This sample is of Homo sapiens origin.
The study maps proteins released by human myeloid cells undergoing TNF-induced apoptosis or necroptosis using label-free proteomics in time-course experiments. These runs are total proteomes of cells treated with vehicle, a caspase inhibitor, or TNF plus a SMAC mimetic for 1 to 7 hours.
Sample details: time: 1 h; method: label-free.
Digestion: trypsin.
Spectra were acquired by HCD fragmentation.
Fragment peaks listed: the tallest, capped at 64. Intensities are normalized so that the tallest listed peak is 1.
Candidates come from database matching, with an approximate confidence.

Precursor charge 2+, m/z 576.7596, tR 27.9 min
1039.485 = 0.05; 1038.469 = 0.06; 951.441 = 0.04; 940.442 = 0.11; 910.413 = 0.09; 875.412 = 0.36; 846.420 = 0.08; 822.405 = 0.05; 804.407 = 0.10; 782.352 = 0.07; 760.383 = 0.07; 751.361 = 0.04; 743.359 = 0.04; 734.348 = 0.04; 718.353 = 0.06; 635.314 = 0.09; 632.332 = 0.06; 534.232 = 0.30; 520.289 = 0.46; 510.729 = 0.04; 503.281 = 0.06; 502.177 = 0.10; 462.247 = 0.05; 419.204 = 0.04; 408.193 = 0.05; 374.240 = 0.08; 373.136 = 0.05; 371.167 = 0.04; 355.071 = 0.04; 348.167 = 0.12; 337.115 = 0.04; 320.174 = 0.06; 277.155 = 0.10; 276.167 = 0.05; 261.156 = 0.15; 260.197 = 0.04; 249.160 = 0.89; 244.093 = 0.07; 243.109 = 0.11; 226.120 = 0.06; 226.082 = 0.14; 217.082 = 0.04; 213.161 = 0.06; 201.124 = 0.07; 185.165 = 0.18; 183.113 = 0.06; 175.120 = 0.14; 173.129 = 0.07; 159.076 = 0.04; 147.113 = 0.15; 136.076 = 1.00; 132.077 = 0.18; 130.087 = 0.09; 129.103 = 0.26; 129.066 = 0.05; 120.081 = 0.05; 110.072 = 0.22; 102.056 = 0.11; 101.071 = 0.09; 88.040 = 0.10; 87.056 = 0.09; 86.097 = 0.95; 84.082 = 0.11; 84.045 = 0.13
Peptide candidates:
1) NQQM(ox)DPFTR: firm, 99%
Chemical formula: C47H73N15O17S; Theoretical neutral mass: 1151.5030 Da; Precursor error: +1.5 ppm; Bonds covered: 7 of 8; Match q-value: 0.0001; Protein match: RNA polymerase-associated protein RTF1 homolog (RTF1, Q92541); Protein positions: 588-596; Organism: Homo sapiens; Measured neutral mass: 1151.505 Da
Peak identities: {"84.05": "Q-NH3 immonium", "87.06": "a1", "88.04": "D immonium", "101.07": "Q immonium", "120.08": "F immonium", "175.12": "y1", "226.08": "b2-NH3", "243.11": "b2", "276.17": "y2", "371.17": "b3", "510.73": "y8-H2O 2+", "520.29": "y4", "635.31": "y5", "718.35": "y6-CH4SO", "782.35": "y6", "910.41": "y7", "1038.47": "y8"}
Probably mixed in: YIDQEELNK/2 at m/z 576.28, with y1 147.11, y2 261.16, b2 277.16, y3 374.24, y4 503.28, y6 760.38, y7 875.41